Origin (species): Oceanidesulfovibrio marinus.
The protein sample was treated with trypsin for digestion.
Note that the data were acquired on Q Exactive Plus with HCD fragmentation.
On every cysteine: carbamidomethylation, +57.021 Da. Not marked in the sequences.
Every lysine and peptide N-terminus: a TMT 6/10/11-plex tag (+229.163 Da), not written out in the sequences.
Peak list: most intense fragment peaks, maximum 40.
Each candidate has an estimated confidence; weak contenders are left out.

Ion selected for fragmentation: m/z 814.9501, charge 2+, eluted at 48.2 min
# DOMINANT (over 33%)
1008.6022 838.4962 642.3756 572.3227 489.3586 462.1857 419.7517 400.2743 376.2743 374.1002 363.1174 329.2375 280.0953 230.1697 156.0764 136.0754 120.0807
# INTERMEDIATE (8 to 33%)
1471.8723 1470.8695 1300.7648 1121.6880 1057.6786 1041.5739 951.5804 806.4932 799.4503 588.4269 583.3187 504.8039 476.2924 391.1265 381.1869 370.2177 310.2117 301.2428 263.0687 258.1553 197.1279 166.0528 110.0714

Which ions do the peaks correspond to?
[(166.05, "y1"), (280.10, "y2"), (642.38, "b4"), (838.50, "b6"), (951.58, "b7"), (1008.60, "b8"), (1121.69, "b9"), (263.07, "y2-NH3"), (391.13, "y3-H2O"), (310.21, "PVI internal"), (230.17, "tag ion")]

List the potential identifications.
1. QLGNPVIGIVENM[Oxidation]	firm, 99%